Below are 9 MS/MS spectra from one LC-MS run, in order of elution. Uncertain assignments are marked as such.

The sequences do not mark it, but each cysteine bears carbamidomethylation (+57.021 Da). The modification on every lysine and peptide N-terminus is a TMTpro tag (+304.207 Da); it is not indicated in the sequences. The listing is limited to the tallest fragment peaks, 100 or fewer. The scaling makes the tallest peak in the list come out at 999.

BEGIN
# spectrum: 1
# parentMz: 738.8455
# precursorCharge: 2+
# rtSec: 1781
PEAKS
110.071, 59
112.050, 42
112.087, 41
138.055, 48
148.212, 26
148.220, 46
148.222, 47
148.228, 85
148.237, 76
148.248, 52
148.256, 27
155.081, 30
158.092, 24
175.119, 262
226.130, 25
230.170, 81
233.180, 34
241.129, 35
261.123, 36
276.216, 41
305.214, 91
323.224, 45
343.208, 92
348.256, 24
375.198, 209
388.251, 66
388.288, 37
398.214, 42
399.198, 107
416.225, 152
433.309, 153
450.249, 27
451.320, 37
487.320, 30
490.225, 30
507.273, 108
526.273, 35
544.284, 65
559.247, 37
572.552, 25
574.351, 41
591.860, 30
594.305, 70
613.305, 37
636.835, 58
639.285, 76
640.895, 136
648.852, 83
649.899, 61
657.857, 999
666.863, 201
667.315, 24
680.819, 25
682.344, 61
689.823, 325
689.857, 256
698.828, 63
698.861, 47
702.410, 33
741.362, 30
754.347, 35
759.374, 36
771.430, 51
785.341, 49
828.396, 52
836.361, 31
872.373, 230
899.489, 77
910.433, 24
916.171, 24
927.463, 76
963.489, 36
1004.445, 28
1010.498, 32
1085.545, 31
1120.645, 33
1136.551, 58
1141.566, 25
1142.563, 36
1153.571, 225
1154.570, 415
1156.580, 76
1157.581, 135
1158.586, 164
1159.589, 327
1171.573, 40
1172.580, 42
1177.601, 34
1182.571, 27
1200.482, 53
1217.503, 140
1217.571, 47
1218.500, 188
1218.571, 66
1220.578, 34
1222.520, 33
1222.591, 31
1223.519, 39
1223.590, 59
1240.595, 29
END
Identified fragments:
175.12,y1 +R
416.23,y4 +PGS
544.28,y5 +Q
158.09,y1-NH3
398.21,y4-H2O
399.20,y4-NH3
526.27,y5-H2O
613.31,y6-H3PO4
741.36,y7-H3PO4
828.40,y8-H3PO4
927.46,y9-H3PO4
487.32,b2-CH4SO
574.35,b3-CH4SO
702.41,b4-CH4SO
963.49,b6-H3PO4
689.86,precursor-H3PO4++
112.09,imm(R-NH3)
305.21,cleaved tag
Leading candidate: M(+15.99)VSQS(+79.97)QPGSR
Probability correct: 0.55
Other contenders: M(+15.99)VS(+79.97)QSQPGSR (0.35)
Species: Homo sapiens

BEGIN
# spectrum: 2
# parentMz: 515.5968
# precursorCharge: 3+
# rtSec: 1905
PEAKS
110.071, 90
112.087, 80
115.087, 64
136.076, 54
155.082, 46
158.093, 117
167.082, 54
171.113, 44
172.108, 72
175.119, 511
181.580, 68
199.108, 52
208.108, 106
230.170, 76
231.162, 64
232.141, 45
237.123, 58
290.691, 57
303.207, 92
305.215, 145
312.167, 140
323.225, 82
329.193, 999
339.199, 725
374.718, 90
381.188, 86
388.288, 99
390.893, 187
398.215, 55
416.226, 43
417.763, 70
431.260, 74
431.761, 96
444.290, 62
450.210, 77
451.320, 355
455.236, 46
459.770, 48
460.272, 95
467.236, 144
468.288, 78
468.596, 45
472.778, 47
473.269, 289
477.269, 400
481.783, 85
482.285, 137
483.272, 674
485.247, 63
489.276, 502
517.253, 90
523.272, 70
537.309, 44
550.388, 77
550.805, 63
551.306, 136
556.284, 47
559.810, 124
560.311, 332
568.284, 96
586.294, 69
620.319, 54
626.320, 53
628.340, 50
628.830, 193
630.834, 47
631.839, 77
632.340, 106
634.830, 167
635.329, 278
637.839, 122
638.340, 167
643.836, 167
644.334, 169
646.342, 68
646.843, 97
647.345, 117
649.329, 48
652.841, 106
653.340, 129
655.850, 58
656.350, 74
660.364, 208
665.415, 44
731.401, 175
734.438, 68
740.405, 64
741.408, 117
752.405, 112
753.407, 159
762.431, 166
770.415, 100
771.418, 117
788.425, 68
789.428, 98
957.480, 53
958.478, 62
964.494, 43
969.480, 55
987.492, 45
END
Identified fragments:
175.12,y1 +R
232.14,y2 +G
329.19,y3 +P
231.16,b1++ +R
339.20,b3++ +TD
374.72,b4++ +A
431.26,b5++ +L
481.78,b6++ +T
158.09,y1-NH3
312.17,y3-NH3
398.22,y4-H3PO4
485.25,y5-H3PO4
586.29,y6-H3PO4
770.42,y8-H3PO4
660.36,b3-NH3
731.40,b4-NH3
472.78,b6-H2O++
473.27,b6-NH3++
559.81,b8-H3PO4++
112.09,imm(R-NH3)
305.22,cleaved tag
Leading candidate: RTDALTSS(+79.97)PGR
Probability correct: 0.65
Other contenders: RTDALTS(+79.97)SPGR (0.30); RTDALT(+79.97)SSPGR (0.05)
Species: Homo sapiens

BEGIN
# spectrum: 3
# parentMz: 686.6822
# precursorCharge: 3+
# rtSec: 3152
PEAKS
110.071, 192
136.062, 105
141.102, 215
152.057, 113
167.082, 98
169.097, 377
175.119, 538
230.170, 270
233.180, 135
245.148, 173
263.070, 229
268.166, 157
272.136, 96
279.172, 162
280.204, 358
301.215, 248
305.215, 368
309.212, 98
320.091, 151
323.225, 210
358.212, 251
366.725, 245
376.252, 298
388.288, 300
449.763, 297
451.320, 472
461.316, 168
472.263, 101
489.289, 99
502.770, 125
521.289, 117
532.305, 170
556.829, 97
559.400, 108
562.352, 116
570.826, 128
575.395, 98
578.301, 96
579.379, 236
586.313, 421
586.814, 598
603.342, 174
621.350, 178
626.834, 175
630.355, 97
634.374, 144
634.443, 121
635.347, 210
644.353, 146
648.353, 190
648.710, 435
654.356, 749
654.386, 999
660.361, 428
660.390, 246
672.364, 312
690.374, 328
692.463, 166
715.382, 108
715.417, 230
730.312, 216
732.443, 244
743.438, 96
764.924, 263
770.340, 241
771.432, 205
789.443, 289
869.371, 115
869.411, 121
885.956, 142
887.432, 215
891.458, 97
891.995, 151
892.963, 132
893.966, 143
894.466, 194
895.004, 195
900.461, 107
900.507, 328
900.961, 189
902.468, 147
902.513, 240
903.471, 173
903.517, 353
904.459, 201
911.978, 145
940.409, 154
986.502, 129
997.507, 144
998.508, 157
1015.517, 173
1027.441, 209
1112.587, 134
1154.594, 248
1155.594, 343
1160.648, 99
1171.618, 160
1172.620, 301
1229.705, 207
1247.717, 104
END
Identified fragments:
175.12,y1 +R
489.29,y4 +GTR
245.15,y4++
904.46,y9
1171.62,y12 +PAV
586.31,y12++
376.25,b1 +A
472.26,y4-NH3
986.50,y10-NH3
532.31,b3-H3PO4
603.34,b4-H3PO4
690.37,b5-H3PO4
770.34,b5-H2O
789.44,b6-H3PO4
869.41,b6-H2O
305.22,cleaved tag
586.81,y12++ 13C
Leading candidate: ASS(+79.97)ASVPAVGASAEGTRR
Probability correct: 0.45
Other contenders: AS(+79.97)SASVPAVGASAEGTRR (0.30); ASSAS(+79.97)VPAVGASAEGTRR (0.10)
Species: Homo sapiens

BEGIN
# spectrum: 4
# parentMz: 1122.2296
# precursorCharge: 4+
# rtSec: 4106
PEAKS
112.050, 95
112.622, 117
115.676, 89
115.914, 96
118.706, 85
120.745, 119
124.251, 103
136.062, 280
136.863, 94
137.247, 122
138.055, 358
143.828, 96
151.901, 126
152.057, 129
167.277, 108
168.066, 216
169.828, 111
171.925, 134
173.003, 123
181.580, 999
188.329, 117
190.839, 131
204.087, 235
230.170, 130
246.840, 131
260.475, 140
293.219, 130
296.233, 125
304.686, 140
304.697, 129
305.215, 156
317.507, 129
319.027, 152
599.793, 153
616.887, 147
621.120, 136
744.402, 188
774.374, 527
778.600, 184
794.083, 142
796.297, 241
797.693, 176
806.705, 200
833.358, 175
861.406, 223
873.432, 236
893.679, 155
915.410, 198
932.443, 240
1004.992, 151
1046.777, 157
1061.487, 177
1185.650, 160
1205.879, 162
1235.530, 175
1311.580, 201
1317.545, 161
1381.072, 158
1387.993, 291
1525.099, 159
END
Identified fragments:
774.37,y7
861.41,y8 +S
932.44,y9 +A
1061.49,y10 +E
1311.58,y12 +SY
744.40,b8++
915.41,y9-NH3
305.22,cleaved tag
Leading candidate: EYGSQEGKHDY(+79.97)DDSSEEQSAEDSYEASPGSETQR
Probability correct: 0.20
Other contenders: EY(+79.97)GSQEGKHDYDDSSEEQSAEDSYEASPGSETQR (0.20)

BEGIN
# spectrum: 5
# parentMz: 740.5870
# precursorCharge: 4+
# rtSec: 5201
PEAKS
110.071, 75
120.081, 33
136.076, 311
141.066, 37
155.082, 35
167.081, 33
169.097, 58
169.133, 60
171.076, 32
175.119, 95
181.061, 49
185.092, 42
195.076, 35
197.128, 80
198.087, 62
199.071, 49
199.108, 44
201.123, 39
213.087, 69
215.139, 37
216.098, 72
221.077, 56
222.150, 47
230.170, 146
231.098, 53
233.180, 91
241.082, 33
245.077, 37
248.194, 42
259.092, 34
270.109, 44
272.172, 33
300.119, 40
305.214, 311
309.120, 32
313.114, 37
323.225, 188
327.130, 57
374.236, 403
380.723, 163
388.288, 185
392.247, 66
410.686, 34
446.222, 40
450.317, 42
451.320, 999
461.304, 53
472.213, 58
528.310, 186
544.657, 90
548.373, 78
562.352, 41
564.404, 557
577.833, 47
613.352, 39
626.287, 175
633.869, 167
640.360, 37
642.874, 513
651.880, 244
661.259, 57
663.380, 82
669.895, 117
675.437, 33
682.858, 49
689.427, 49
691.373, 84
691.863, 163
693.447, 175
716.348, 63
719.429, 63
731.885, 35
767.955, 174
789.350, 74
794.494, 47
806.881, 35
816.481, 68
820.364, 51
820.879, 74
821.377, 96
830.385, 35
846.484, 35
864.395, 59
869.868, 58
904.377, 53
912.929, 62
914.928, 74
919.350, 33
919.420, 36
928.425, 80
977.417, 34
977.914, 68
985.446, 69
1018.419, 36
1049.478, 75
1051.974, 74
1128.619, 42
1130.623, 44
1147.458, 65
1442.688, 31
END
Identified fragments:
451.32,y1 +K
564.40,y2 +L
693.45,y3 +E
794.49,y4 +T
472.21,b1 +S(+79.97)
626.29,b3 +PG
789.35,b4 +Y
675.44,y3-H2O
528.31,b3-H3PO4
691.37,b4-H3PO4
869.87,b12-H3PO4++
977.42,b14-H3PO4++
136.08,imm(Y)
305.21,cleaved tag
977.91,b14-H3PO4++ 13C
Leading candidate: S(+79.97)PGYES(+79.97)ESSRYESQNTELK
Probability correct: 0.55
Other contenders: S(+79.97)PGYESESS(+79.97)RYESQNTELK (0.15); S(+79.97)PGYESES(+79.97)SRYESQNTELK (0.15); S(+79.97)PGYESESSRY(+79.97)ESQNTELK (0.05)
Species: Homo sapiens

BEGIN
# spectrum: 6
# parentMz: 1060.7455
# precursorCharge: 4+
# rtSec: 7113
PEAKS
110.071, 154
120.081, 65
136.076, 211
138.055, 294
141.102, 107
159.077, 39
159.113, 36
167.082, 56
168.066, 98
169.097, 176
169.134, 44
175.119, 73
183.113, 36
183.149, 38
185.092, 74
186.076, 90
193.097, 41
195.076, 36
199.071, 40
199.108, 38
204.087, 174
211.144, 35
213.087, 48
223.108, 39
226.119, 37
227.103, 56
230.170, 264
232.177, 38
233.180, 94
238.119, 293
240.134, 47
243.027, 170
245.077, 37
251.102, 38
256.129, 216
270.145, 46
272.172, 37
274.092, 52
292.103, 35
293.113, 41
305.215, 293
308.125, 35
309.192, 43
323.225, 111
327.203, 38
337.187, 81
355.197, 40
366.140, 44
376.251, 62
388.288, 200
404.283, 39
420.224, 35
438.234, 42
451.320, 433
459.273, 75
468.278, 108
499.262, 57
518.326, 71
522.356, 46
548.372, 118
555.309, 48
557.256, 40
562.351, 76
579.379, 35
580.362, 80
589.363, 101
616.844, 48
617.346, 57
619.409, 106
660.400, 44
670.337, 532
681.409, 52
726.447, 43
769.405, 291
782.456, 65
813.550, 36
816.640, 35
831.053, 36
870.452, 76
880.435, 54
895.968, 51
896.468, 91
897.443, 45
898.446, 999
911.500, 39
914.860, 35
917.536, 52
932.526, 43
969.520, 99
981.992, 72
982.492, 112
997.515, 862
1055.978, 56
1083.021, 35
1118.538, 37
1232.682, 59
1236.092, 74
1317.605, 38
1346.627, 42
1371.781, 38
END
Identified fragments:
451.32,y1 +K
579.38,y2 +Q
726.45,y3 +F
468.28,b1 +Y
555.31,b2 +S
670.34,b3 +D
769.41,b4 +V
898.45,b5 +E
997.52,b6 +V
562.35,y2-NH3
932.53,y5-H3PO4
895.97,y13-H3PO4++
981.99,y15-H3PO4++
1083.02,y17-H3PO4++
1118.54,y18-H3PO4++
880.44,b5-H2O
870.45,a5
969.52,a6
141.10,internal PA-CO
159.08,internal AS
167.08,internal SP-H2O
169.10,internal PA
183.15,internal PL-CO
185.09,internal SP
211.14,internal PL
223.11,internal YS-CO
238.12,internal PAS-H2O
251.10,internal YS
256.13,internal PAS
308.13,internal GYS
355.20,internal VPAS
110.07,imm(H)
120.08,imm(F)
136.08,imm(Y)
305.22,cleaved tag
896.47,y13-H3PO4++ 13C
982.49,y15-H3PO4++ 13C
Leading candidate: YSDVEVPASVTGYSFASDGDSGTCSPLRHS(+79.97)FQK
Probability correct: 0.50
Other contenders: YSDVEVPASVTGYSFASDGDSGTCS(+79.97)PLRHSFQK (0.20); YSDVEVPASVTGYSFASDGDS(+79.97)GTCSPLRHSFQK (0.15); YSDVEVPASVTGYSFASDGDSGT(+79.97)CSPLRHSFQK (0.05)
Species: Homo sapiens

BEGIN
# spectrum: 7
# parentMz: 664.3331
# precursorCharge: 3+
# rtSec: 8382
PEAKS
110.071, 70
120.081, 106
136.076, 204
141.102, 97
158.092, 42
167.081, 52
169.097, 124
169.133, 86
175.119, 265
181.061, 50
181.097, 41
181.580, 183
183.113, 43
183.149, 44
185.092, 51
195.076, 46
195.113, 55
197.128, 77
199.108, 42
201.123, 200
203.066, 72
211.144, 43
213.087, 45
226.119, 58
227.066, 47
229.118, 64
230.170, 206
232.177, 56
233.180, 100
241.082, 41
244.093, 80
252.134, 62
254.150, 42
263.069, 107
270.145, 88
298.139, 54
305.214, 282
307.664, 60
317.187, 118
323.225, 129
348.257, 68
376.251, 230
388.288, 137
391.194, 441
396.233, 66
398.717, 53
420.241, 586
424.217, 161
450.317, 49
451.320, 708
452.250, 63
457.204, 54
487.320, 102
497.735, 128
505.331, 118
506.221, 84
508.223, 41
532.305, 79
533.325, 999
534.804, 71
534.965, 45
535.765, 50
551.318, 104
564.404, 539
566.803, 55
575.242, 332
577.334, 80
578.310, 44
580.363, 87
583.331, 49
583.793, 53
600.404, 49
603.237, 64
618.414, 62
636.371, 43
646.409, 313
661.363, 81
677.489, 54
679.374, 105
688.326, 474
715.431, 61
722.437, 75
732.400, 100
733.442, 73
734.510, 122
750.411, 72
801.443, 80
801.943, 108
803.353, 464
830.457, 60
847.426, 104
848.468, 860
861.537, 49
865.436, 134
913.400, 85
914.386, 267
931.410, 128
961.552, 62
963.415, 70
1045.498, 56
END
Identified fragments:
451.32,y1 +K
564.40,y2 +L
677.49,y3 +I
734.51,y4 +G
376.25,b1 +A
963.42,b6
532.31,b3-H3PO4
679.37,b4-H3PO4
750.41,b5-H3PO4
865.44,b6-H3PO4
348.26,a1
120.08,imm(F)
305.21,cleaved tag
Leading candidate: ASS(+79.97)FADM(+15.99)M(+15.99)GILK
Probability correct: 0.65
Other contenders: AS(+79.97)SFADM(+15.99)M(+15.99)GILK (0.30)
Species: Homo sapiens

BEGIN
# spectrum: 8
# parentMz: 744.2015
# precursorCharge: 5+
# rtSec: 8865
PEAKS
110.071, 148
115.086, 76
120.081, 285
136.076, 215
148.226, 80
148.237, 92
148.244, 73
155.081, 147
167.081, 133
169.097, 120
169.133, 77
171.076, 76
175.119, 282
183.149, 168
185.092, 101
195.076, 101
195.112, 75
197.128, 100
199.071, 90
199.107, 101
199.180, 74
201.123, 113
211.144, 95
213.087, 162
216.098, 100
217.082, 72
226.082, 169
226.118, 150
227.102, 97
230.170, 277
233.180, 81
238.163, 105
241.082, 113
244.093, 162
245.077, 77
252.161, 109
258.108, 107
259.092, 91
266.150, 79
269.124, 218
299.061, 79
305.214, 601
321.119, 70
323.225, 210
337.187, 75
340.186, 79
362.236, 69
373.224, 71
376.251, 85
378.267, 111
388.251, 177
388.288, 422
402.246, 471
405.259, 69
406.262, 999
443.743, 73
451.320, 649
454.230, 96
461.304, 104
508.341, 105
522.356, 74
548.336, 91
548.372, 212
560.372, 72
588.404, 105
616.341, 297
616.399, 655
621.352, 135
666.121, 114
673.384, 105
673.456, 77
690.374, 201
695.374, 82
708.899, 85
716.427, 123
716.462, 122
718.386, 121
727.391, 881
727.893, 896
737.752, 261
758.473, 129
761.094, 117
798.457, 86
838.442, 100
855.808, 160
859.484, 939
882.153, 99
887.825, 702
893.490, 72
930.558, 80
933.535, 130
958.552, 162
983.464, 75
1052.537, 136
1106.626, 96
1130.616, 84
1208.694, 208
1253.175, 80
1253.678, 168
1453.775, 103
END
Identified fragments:
175.12,y1 +R
402.25,y3 +IN
616.34,y5 +VD
621.35,y10++
1453.78,y12 +PD
727.39,y12++
737.75,y16+++
406.26,b1 +T
616.40,b3 +PL
859.48,b5 +EN
958.55,b6 +V
718.39,y12-H2O++
378.27,a1
588.40,a3
930.56,a6
269.12,internal PGN
340.19,internal PLE
454.23,internal PLEN
758.47,internal PIKD
305.21,cleaved tag
727.89,y12++ 13C
Leading candidate: TPLENVPGNLS(+79.97)PIKDPDRLLQDVDINR
Probability correct: 0.90
Other contenders: -
Modified residues: phosphorylation on S11
Elemental formula: C147[13C]14H269N40[15N]4O53P
Species: Homo sapiens

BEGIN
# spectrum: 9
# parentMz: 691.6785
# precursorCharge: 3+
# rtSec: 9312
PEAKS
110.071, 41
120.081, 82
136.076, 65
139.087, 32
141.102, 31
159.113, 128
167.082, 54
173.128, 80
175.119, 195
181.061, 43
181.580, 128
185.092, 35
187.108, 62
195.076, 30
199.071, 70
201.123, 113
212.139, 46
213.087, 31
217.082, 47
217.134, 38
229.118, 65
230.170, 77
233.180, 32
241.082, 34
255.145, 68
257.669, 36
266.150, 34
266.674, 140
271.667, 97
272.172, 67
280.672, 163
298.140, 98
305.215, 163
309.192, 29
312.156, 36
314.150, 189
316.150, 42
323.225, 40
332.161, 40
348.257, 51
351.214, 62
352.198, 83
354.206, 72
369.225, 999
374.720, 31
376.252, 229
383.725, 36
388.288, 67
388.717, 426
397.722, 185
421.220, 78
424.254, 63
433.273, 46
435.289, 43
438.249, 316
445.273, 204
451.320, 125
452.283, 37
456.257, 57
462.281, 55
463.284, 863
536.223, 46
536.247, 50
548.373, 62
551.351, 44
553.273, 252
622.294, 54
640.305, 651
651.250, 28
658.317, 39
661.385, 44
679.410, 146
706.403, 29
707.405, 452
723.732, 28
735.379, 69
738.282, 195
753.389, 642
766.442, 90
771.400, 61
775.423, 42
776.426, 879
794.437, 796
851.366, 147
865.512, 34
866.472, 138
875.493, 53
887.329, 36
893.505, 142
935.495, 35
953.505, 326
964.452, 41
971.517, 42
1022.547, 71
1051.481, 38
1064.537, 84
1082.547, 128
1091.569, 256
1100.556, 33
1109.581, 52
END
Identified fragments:
175.12,y1 +R
272.17,y2 +P
369.23,y3 +P
536.22,y4 +S(+79.97)
651.25,y5 +D
738.28,y6 +S
851.37,y7 +L
964.45,y8 +L
1051.48,y9 +S
640.31,y11++ +VE
376.25,b1 +A
463.28,b2 +S
707.41,b4 +PF
794.44,b5 +S
893.51,b6 +V
1022.55,b7 +E
1109.58,b8 +S
255.15,y2-NH3
351.21,y3-H2O
352.20,y3-NH3
438.25,y4-H3PO4
553.27,y5-H3PO4
753.39,y7-H3PO4
866.47,y8-H3PO4
953.51,y9-H3PO4
1082.55,y10-H3PO4
445.27,b2-H2O
776.43,b5-H2O
875.49,b6-H2O
1091.57,b8-H2O
348.26,a1
435.29,a2
679.41,a4
766.44,a5
865.51,a6
159.11,internal SV-CO
167.08,internal SP-H2O
173.13,internal SL-CO
185.09,internal SP
187.11,internal SV
199.07,internal ES-H2O
201.12,internal SL
217.08,internal ES
229.12,internal VE
298.14,internal SVE-H2O
314.15,internal SPF-H2O
316.15,internal SVE
332.16,internal SPF
120.08,imm(F)
305.22,cleaved tag
Leading candidate: ASPFSVESLLSDS(+79.97)PPR
Probability correct: 0.99
Other contenders: -
Modified residues: phosphorylation on S13
Elemental formula: C82[13C]7H143N20[15N]2O32P
Species: Homo sapiens

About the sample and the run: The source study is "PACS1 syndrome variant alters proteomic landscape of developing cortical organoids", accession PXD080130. The sample was taken from Homo sapiens. Sample conditions: material: cortical organoids. Digested with trypsin. Instrument = Orbitrap Fusion Lumos; fragmentation = HCD.